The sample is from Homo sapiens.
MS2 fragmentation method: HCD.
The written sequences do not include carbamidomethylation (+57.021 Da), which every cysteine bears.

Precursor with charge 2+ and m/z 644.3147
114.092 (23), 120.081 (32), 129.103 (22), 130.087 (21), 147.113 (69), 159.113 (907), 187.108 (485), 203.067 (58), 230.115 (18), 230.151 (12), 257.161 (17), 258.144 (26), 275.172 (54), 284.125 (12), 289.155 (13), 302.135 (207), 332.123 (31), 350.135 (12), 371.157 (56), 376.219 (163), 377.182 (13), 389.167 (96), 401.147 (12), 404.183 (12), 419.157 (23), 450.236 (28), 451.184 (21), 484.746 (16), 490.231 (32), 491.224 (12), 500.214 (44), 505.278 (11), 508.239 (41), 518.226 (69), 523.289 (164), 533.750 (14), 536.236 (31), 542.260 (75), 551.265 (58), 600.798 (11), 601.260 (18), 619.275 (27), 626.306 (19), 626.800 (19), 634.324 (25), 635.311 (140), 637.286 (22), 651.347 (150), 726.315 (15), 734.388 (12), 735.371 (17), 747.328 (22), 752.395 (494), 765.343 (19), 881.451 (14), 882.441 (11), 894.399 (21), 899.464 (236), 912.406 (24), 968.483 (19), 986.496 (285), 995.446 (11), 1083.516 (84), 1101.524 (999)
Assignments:
ion	m/z
y1	147.113
y2	275.172
y3	376.219
y4	523.289
y5	651.347
y6	752.395
y7	899.464
y7 2+	450.236
y8	986.496
y9	1101.524
y9 2+	551.265
y10 2+	600.798
b2	187.108
b3	302.135
b4	389.167
b5	536.236
b6	637.286
b7	765.343
b8	912.406
y1-H2O	129.103
y1-NH3	130.087
y2-H2O	257.161
y2-NH3	258.144
y4-H2O	505.278
y5-NH3	634.324
y6-H2O	734.388
y6-NH3	735.371
y7-H2O	881.451
y7-NH3	882.441
y8-H2O	968.483
y8-H2O 2+	484.746
y9-H2O	1083.516
y9-H2O 2+	542.260
b3-H2O	284.125
b4-H2O	371.157
b5-H2O	518.226
b6-H2O	619.275
b7-H2O	747.328
b8-H2O	894.399
b9-H2O	995.446
a2	159.113
a5	508.239
parent-H2O 2+	635.311
internal DS	203.067
internal TQ	230.115
internal DSF-H2O	332.123
internal DSF	350.135
internal FTQ	377.182
internal DSFT	451.184
imm(F)	120.081
Top candidate: SVDSFTQFTQK - 99%
Modified residues: none; Formula: C57H86N14O20; Calculated monoisotopic mass: 1286.6143 Da; Precursor mass error: +0.4 ppm; Protein match: Protein Hikeshi (HIKESHI, Q53FT3); Residues: 134-144; Protein's organism: Homo sapiens